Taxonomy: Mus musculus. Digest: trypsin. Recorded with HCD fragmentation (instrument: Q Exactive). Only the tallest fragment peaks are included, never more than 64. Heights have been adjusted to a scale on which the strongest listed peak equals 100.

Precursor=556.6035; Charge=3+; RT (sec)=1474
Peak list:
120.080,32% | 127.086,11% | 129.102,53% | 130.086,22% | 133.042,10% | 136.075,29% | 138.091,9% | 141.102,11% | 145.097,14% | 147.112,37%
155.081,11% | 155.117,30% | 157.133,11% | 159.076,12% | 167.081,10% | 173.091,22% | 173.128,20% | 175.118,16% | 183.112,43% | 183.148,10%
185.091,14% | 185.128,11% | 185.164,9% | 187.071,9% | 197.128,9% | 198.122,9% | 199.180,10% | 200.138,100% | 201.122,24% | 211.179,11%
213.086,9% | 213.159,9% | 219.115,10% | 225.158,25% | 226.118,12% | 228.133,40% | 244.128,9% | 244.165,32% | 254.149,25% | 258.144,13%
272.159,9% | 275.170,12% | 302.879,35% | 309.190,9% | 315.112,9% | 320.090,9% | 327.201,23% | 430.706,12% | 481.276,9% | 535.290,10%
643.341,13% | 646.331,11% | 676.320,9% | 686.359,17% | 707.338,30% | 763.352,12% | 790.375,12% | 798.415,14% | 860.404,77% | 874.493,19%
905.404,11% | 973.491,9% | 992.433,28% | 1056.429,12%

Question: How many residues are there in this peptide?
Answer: 15 amino acid residues.

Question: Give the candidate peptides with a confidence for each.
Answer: NLVTALSDM[+15.9949]GDM[+15.9949]LQK
Match confidence: high

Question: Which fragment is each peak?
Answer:
147.112,y1
275.170,y2
138.091,y2^2
535.290,y4
707.338,y6
1056.429,y9
228.133,b2
327.201,b3
129.102,y1-H2O
130.086,y1-NH3
258.144,y2-NH3
643.341,y6-CH4SO
790.375,y7-CH4SO
905.404,y8-CH4SO
992.433,y9-CH4SO
309.190,b3-H2O
481.276,b5-H2O
200.138,a2
254.149,internal VTA-H2O
272.159,internal VTA
320.090,internal DM[+15.9949]G

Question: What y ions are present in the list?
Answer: y1, y2, y4, y6 and y9.

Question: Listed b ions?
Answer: b2 and b3.

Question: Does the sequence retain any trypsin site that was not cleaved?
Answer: None were missed.